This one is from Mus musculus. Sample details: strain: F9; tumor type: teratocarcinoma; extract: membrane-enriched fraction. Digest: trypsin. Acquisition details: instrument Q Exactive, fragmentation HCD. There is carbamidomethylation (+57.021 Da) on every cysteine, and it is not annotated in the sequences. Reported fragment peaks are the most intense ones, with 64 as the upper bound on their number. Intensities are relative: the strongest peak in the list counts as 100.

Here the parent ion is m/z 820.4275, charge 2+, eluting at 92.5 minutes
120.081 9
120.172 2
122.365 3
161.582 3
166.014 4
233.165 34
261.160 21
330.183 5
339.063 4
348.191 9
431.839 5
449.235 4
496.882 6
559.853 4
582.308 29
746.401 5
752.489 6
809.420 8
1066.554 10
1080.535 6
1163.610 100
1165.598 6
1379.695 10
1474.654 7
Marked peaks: y7 809.420, y10 +GSL 1066.554, y11 +P 1163.610, y11²⁺ 582.308, y13 +SE 1379.695, b2 +IF 261.160, b3 +S 348.191, b3-H2O 330.183, a2 233.165, imm F 120.081
Proposed sequence: IFSEPGSLSMTTITR
Chance of being right: 0.90
PTMs: none
Chemical formula: C71H118N18O24S
Monoisotopic mass: 1638.8287 Da
Precursor mass error: +7.2 ppm
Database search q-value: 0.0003
Protein: Growth hormone-regulated TBC protein 1 (Grtp1, Q9D3N8)
Protein positions: 332-346
Protein's organism: Mus musculus
Residues whose order the peaks leave open: I1-F2, G6-L8, S9-R15